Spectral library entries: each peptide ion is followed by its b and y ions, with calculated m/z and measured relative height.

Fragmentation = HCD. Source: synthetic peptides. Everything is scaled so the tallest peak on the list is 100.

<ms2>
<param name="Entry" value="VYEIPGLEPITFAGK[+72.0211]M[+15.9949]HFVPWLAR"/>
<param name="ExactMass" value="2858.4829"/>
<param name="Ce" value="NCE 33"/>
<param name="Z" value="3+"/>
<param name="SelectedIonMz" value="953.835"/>
<peaks>
  <pt moz="175.1190" ab="75" label="y1"/>
  <pt moz="263.1390" ab="100" label="b2"/>
  <pt moz="359.2401" ab="33" label="y3"/>
  <pt moz="371.2239" ab="11" label="y6 2+"/>
  <pt moz="392.1816" ab="88" label="b3"/>
  <pt moz="642.3722" ab="70" label="y5"/>
  <pt moz="888.5090" ab="13" label="y7"/>
  <pt moz="980.0191" ab="27" label="y16 2+"/>
  <pt moz="1025.5680" ab="20" label="y8"/>
  <pt moz="1178.1195" ab="24" label="y20 2+"/>
  <pt moz="1429.7408" ab="13" label="y11"/>
</peaks>
</ms2>

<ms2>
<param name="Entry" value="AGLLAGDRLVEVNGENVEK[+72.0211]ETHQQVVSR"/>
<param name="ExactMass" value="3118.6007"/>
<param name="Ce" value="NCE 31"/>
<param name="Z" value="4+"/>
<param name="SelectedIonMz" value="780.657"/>
<peaks>
  <pt moz="129.0659" ab="7" label="b2"/>
  <pt moz="175.1190" ab="18" label="y1"/>
  <pt moz="242.1499" ab="100" label="b3"/>
  <pt moz="262.1510" ab="16" label="y2"/>
  <pt moz="355.2340" ab="24" label="b4"/>
  <pt moz="361.2194" ab="17" label="y3"/>
  <pt moz="377.7140" ab="5" label="b8 2+"/>
  <pt moz="426.2711" ab="12" label="b5"/>
  <pt moz="427.2356" ab="12" label="y7 2+"/>
  <pt moz="434.2560" ab="7" label="b9 2+"/>
  <pt moz="460.2878" ab="8" label="y4"/>
  <pt moz="477.7594" ab="18" label="y8 2+"/>
  <pt moz="483.2926" ab="1" label="b6"/>
  <pt moz="483.7902" ab="4" label="b10 2+"/>
  <pt moz="542.2807" ab="3" label="y9 2+"/>
  <pt moz="548.3115" ab="12" label="b11 2+"/>
  <pt moz="588.3464" ab="10" label="y5"/>
  <pt moz="597.8457" ab="1" label="b12 2+"/>
  <pt moz="598.3195" ab="4" label="b7"/>
  <pt moz="642.3387" ab="24" label="y10 2+"/>
  <pt moz="642.6486" ab="1" label="y16 3+"/>
  <pt moz="683.3779" ab="6" label="b14 2+"/>
  <pt moz="706.8600" ab="34" label="y11 2+"/>
  <pt moz="716.4050" ab="26" label="y6"/>
  <pt moz="754.4206" ab="4" label="b8"/>
  <pt moz="756.3887" ab="15" label="b21 3+"/>
  <pt moz="756.3943" ab="15" label="y12 2+"/>
  <pt moz="789.4031" ab="2" label="y20 3+"/>
  <pt moz="804.9207" ab="3" label="b16 2+"/>
  <pt moz="813.4157" ab="39" label="y13 2+"/>
  <pt moz="841.4368" ab="5" label="y21 3+"/>
  <pt moz="844.7612" ab="1" label="b23 3+"/>
  <pt moz="853.4639" ab="17" label="y7"/>
  <pt moz="854.4548" ab="11" label="b17 2+"/>
  <pt moz="867.5047" ab="8" label="b9"/>
  <pt moz="877.9370" ab="12" label="y14 2+"/>
  <pt moz="879.7791" ab="9" label="y22 3+"/>
  <pt moz="887.4473" ab="4" label="b24 3+"/>
  <pt moz="898.7863" ab="64" label="y23 3+"/>
  <pt moz="906.4478" ab="31" label="y15 2+"/>
  <pt moz="922.4653" ab="93" label="y24 3+"/>
  <pt moz="954.5115" ab="57" label="y8"/>
  <pt moz="960.1600" ab="56" label="y25 3+"/>
  <pt moz="963.4692" ab="27" label="y16 2+"/>
  <pt moz="966.5731" ab="16" label="b10"/>
  <pt moz="982.5036" ab="1" label="b27 3+"/>
  <pt moz="1013.0034" ab="10" label="y17 2+"/>
  <pt moz="1016.8618" ab="5" label="y27 3+"/>
  <pt moz="1077.5248" ab="6" label="y18 2+"/>
  <pt moz="1083.5542" ab="19" label="y9"/>
  <pt moz="1083.5555" ab="19" label="b20 2+"/>
  <pt moz="1095.6157" ab="37" label="b11"/>
  <pt moz="1183.6010" ab="3" label="y20 2+"/>
  <pt moz="1194.6841" ab="10" label="b12"/>
  <pt moz="1261.6515" ab="1" label="y21 2+"/>
  <pt moz="1283.6703" ab="12" label="y10"/>
  <pt moz="1308.7271" ab="3" label="b13"/>
  <pt moz="1365.7485" ab="1" label="b14"/>
  <pt moz="1412.7129" ab="13" label="y11"/>
  <pt moz="1429.7357" ab="1" label="b26 2+"/>
  <pt moz="1511.7812" ab="1" label="y12"/>
  <pt moz="1625.8242" ab="1" label="y13"/>
</peaks>
</ms2>

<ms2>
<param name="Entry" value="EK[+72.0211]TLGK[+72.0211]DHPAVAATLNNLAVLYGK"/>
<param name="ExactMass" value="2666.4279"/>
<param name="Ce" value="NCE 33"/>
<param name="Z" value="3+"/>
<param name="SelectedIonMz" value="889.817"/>
<peaks>
  <pt moz="147.1128" ab="26" label="y1"/>
  <pt moz="204.1343" ab="56" label="y2"/>
  <pt moz="330.1660" ab="56" label="b2"/>
  <pt moz="367.1976" ab="85" label="y3"/>
  <pt moz="431.2137" ab="35" label="b3"/>
  <pt moz="480.2816" ab="100" label="y4"/>
  <pt moz="579.3501" ab="35" label="y5"/>
  <pt moz="650.3872" ab="40" label="y6"/>
  <pt moz="696.3619" ab="9" label="b12 2+"/>
  <pt moz="731.8804" ab="6" label="b13 2+"/>
  <pt moz="763.4713" ab="14" label="y7"/>
  <pt moz="782.4043" ab="3" label="b14 2+"/>
  <pt moz="877.5142" ab="21" label="y8"/>
  <pt moz="952.9893" ab="8" label="b17 2+"/>
  <pt moz="991.5571" ab="44" label="y9"/>
  <pt moz="1053.5211" ab="8" label="b8"/>
  <pt moz="1062.5760" ab="38" label="y20 2+"/>
  <pt moz="1104.6411" ab="21" label="y10"/>
  <pt moz="1119.1180" ab="14" label="y21 2+"/>
  <pt moz="1169.6418" ab="28" label="y22 2+"/>
  <pt moz="1205.6888" ab="22" label="y11"/>
  <pt moz="1276.7260" ab="20" label="y12"/>
  <pt moz="1320.6794" ab="4" label="b11"/>
  <pt moz="1347.7631" ab="24" label="y13"/>
  <pt moz="1391.7166" ab="6" label="b12"/>
  <pt moz="1462.7537" ab="9" label="b13"/>
  <pt moz="1614.9214" ab="19" label="y16"/>
</peaks>
</ms2>

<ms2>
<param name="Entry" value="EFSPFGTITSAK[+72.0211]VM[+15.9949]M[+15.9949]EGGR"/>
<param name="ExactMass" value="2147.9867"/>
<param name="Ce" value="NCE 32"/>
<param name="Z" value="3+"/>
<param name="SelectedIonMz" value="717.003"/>
<peaks>
  <pt moz="175.1190" ab="100" label="y1"/>
  <pt moz="232.1404" ab="17" label="y2"/>
  <pt moz="277.1183" ab="32" label="b2"/>
  <pt moz="289.1619" ab="56" label="y3"/>
  <pt moz="356.6413" ab="21" label="y6 2+"/>
  <pt moz="364.1503" ab="16" label="b3"/>
  <pt moz="406.1755" ab="15" label="y7 2+"/>
  <pt moz="418.2045" ab="31" label="y4"/>
  <pt moz="541.7521" ab="16" label="y9 2+"/>
  <pt moz="565.2399" ab="21" label="y5"/>
  <pt moz="635.7919" ab="11" label="y11 2+"/>
  <pt moz="692.3340" ab="10" label="y12 2+"/>
  <pt moz="712.2753" ab="87" label="y6"/>
  <pt moz="771.3685" ab="5" label="y14 2+"/>
  <pt moz="811.3437" ab="43" label="y7"/>
  <pt moz="866.4020" ab="17" label="b15 2+"/>
  <pt moz="879.4247" ab="3" label="b8"/>
  <pt moz="893.4291" ab="3" label="y16 2+"/>
  <pt moz="936.9451" ab="1" label="y17 2+"/>
  <pt moz="959.4341" ab="1" label="b17 2+"/>
  <pt moz="1010.4794" ab="33" label="y18 2+"/>
  <pt moz="1011.4598" ab="48" label="y8"/>
  <pt moz="1067.5044" ab="7" label="b10"/>
  <pt moz="1082.4969" ab="20" label="y9"/>
  <pt moz="1169.5289" ab="19" label="y10"/>
  <pt moz="1270.5765" ab="14" label="y11"/>
  <pt moz="1383.6606" ab="10" label="y12"/>
  <pt moz="1541.7299" ab="2" label="y14"/>
</peaks>
</ms2>

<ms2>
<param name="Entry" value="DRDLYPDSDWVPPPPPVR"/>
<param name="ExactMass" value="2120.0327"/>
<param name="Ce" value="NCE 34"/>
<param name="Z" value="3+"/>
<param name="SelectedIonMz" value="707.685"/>
<peaks>
  <pt moz="175.1190" ab="25" label="y1"/>
  <pt moz="186.1237" ab="2" label="y3 2+"/>
  <pt moz="234.6501" ab="3" label="y4 2+"/>
  <pt moz="283.1765" ab="18" label="y5 2+"/>
  <pt moz="331.7029" ab="33" label="y6 2+"/>
  <pt moz="371.2401" ab="3" label="y3"/>
  <pt moz="380.2292" ab="49" label="y7 2+"/>
  <pt moz="468.2929" ab="9" label="y4"/>
  <pt moz="565.3456" ab="36" label="y5"/>
  <pt moz="632.2675" ab="3" label="b10 2+"/>
  <pt moz="662.3984" ab="24" label="y6"/>
  <pt moz="663.3097" ab="20" label="b5"/>
  <pt moz="759.4512" ab="100" label="y7"/>
  <pt moz="760.3624" ab="3" label="b6"/>
  <pt moz="858.5196" ab="2" label="y8"/>
  <pt moz="875.3893" ab="14" label="b7"/>
  <pt moz="962.4214" ab="6" label="b8"/>
  <pt moz="1077.4484" ab="59" label="b9"/>
  <pt moz="1263.5277" ab="25" label="b10"/>
  <pt moz="1362.5961" ab="19" label="b11"/>
</peaks>
</ms2>

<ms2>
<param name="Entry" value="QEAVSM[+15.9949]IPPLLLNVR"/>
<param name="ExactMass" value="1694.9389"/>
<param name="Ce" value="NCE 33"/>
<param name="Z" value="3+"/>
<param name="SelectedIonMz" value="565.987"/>
<peaks>
  <pt moz="175.1190" ab="10" label="y1"/>
  <pt moz="258.1085" ab="5" label="b2"/>
  <pt moz="274.1874" ab="2" label="y2"/>
  <pt moz="329.1456" ab="11" label="b3"/>
  <pt moz="388.2303" ab="7" label="y3"/>
  <pt moz="412.7713" ab="28" label="y7 2+"/>
  <pt moz="428.2140" ab="10" label="b4"/>
  <pt moz="461.2976" ab="92" label="y8 2+"/>
  <pt moz="501.3144" ab="18" label="y4"/>
  <pt moz="515.2460" ab="3" label="b5"/>
  <pt moz="614.3984" ab="34" label="y5"/>
  <pt moz="662.2814" ab="18" label="b6"/>
  <pt moz="727.4825" ab="21" label="y6"/>
  <pt moz="775.3655" ab="8" label="b7"/>
  <pt moz="824.5353" ab="100" label="y7"/>
  <pt moz="921.5880" ab="96" label="y8"/>
  <pt moz="1034.6721" ab="3" label="y9"/>
</peaks>
</ms2>

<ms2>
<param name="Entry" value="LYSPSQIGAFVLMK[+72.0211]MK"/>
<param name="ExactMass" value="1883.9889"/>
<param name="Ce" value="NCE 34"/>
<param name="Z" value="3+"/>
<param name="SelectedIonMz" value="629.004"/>
<peaks>
  <pt moz="147.1128" ab="12" label="y1"/>
  <pt moz="277.1547" ab="22" label="b2"/>
  <pt moz="278.1533" ab="20" label="y2"/>
  <pt moz="361.7006" ab="3" label="y5 2+"/>
  <pt moz="364.1867" ab="8" label="b3"/>
  <pt moz="478.2694" ab="55" label="y3"/>
  <pt moz="548.2715" ab="3" label="b5"/>
  <pt moz="609.3099" ab="75" label="y4"/>
  <pt moz="676.3301" ab="20" label="b6"/>
  <pt moz="722.3939" ab="100" label="y5"/>
  <pt moz="789.4141" ab="3" label="b7"/>
  <pt moz="821.4623" ab="45" label="y6"/>
  <pt moz="846.4356" ab="9" label="b8"/>
  <pt moz="917.4727" ab="14" label="b9"/>
  <pt moz="968.5308" ab="27" label="y7"/>
  <pt moz="1039.5679" ab="10" label="y8"/>
  <pt moz="1064.5411" ab="9" label="b10"/>
  <pt moz="1096.5894" ab="35" label="y9"/>
  <pt moz="1209.6733" ab="13" label="y10"/>
  <pt moz="1337.7319" ab="3" label="y11"/>
  <pt moz="1424.7640" ab="4" label="y12"/>
</peaks>
</ms2>

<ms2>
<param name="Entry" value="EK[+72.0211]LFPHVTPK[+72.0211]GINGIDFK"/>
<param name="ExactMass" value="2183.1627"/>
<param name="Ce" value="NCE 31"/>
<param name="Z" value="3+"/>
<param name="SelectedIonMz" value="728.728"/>
<peaks>
  <pt moz="147.1128" ab="84" label="y1"/>
  <pt moz="222.1286" ab="4" label="b3 2+"/>
  <pt moz="294.1812" ab="76" label="y2"/>
  <pt moz="295.6629" ab="3" label="b4 2+"/>
  <pt moz="330.1660" ab="65" label="b2"/>
  <pt moz="409.2082" ab="56" label="y3"/>
  <pt moz="412.7187" ab="10" label="b6 2+"/>
  <pt moz="443.2500" ab="29" label="b3"/>
  <pt moz="512.7767" ab="18" label="b8 2+"/>
  <pt moz="522.2922" ab="10" label="y4"/>
  <pt moz="532.2928" ab="6" label="y9 2+"/>
  <pt moz="561.3031" ab="8" label="b9 2+"/>
  <pt moz="579.3137" ab="25" label="y5"/>
  <pt moz="580.8192" ab="76" label="y10 2+"/>
  <pt moz="590.3184" ab="11" label="b4"/>
  <pt moz="631.3430" ab="6" label="y11 2+"/>
  <pt moz="661.3611" ab="36" label="b10 2+"/>
  <pt moz="687.3712" ab="17" label="b5"/>
  <pt moz="693.3566" ab="44" label="y6"/>
  <pt moz="749.4066" ab="30" label="y13 2+"/>
  <pt moz="797.9330" ab="61" label="y14 2+"/>
  <pt moz="806.4407" ab="22" label="y7"/>
  <pt moz="824.4301" ab="6" label="b6"/>
  <pt moz="863.4622" ab="63" label="y8"/>
  <pt moz="871.4672" ab="1" label="y15 2+"/>
  <pt moz="888.4882" ab="3" label="b15 2+"/>
  <pt moz="923.4985" ab="9" label="b7"/>
  <pt moz="928.0093" ab="29" label="y16 2+"/>
  <pt moz="1024.5463" ab="12" label="b8"/>
  <pt moz="1063.5782" ab="28" label="y9"/>
  <pt moz="1160.6310" ab="100" label="y10"/>
  <pt moz="1261.6787" ab="32" label="y11"/>
  <pt moz="1321.7151" ab="13" label="b10"/>
  <pt moz="1360.7471" ab="11" label="y12"/>
  <pt moz="1594.8588" ab="6" label="y14"/>
</peaks>
</ms2>

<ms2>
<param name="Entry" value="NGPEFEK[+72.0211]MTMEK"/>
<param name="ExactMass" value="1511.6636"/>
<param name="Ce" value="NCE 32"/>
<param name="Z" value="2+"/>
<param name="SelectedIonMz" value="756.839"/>
<peaks>
  <pt moz="147.1128" ab="70" label="y1"/>
  <pt moz="172.0717" ab="23" label="b2"/>
  <pt moz="269.1244" ab="30" label="b3"/>
  <pt moz="276.1554" ab="46" label="y2"/>
  <pt moz="398.1670" ab="15" label="b4"/>
  <pt moz="407.1959" ab="54" label="y3"/>
  <pt moz="420.2037" ab="2" label="y6 2+"/>
  <pt moz="503.2209" ab="10" label="b8 2+"/>
  <pt moz="508.2436" ab="58" label="y4"/>
  <pt moz="545.2354" ab="7" label="b5"/>
  <pt moz="558.2592" ab="13" label="y8 2+"/>
  <pt moz="639.2841" ab="61" label="y5"/>
  <pt moz="671.3069" ab="68" label="y10 2+"/>
  <pt moz="674.2780" ab="1" label="b6"/>
  <pt moz="699.8176" ab="10" label="y11 2+"/>
  <pt moz="839.4001" ab="68" label="y6"/>
  <pt moz="874.3941" ab="3" label="b7"/>
  <pt moz="968.4427" ab="76" label="y7"/>
  <pt moz="1005.4346" ab="1" label="b8"/>
  <pt moz="1106.4823" ab="2" label="b9"/>
  <pt moz="1115.5111" ab="100" label="y8"/>
  <pt moz="1244.5537" ab="24" label="y9"/>
  <pt moz="1341.6064" ab="10" label="y10"/>
  <pt moz="1398.6279" ab="1" label="y11"/>
</peaks>
</ms2>

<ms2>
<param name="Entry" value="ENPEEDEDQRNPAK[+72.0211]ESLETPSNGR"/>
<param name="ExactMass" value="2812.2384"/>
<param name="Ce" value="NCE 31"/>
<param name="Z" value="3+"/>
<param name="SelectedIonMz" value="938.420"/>
<peaks>
  <pt moz="175.1190" ab="15" label="y1"/>
  <pt moz="232.1404" ab="11" label="y2"/>
  <pt moz="244.0928" ab="39" label="b2"/>
  <pt moz="265.6377" ab="8" label="y5 2+"/>
  <pt moz="346.1833" ab="1" label="y3"/>
  <pt moz="470.1881" ab="2" label="b4"/>
  <pt moz="530.2681" ab="97" label="y5"/>
  <pt moz="599.2308" ab="5" label="b5"/>
  <pt moz="631.3158" ab="70" label="y6"/>
  <pt moz="678.7686" ab="14" label="b11 2+"/>
  <pt moz="714.2577" ab="3" label="b6"/>
  <pt moz="727.2949" ab="4" label="b12 2+"/>
  <pt moz="729.3652" ab="20" label="y13 2+"/>
  <pt moz="760.3584" ab="100" label="y7"/>
  <pt moz="862.8715" ab="2" label="b14 2+"/>
  <pt moz="864.4372" ab="32" label="y15 2+"/>
  <pt moz="873.4424" ab="45" label="y8"/>
  <pt moz="927.3928" ab="3" label="b15 2+"/>
  <pt moz="928.4665" ab="20" label="y16 2+"/>
  <pt moz="960.4745" ab="51" label="y9"/>
  <pt moz="970.9089" ab="2" label="b16 2+"/>
  <pt moz="985.9799" ab="12" label="y17 2+"/>
  <pt moz="1027.4509" ab="4" label="b17 2+"/>
  <pt moz="1050.5012" ab="6" label="y18 2+"/>
  <pt moz="1086.3859" ab="3" label="b9"/>
  <pt moz="1089.5171" ab="65" label="y10"/>
  <pt moz="1091.9722" ab="2" label="b18 2+"/>
  <pt moz="1108.0148" ab="26" label="y19 2+"/>
  <pt moz="1172.5360" ab="36" label="y20 2+"/>
  <pt moz="1237.0573" ab="27" label="y21 2+"/>
  <pt moz="1242.4869" ab="1" label="b10"/>
  <pt moz="1285.5837" ab="84" label="y22 2+"/>
  <pt moz="1289.6332" ab="20" label="y11"/>
  <pt moz="1291.5599" ab="2" label="b22 2+"/>
  <pt moz="1356.5298" ab="22" label="b11"/>
  <pt moz="1360.6703" ab="3" label="y12"/>
  <pt moz="1524.6198" ab="6" label="b13"/>
  <pt moz="1724.7358" ab="1" label="b14"/>
</peaks>
</ms2>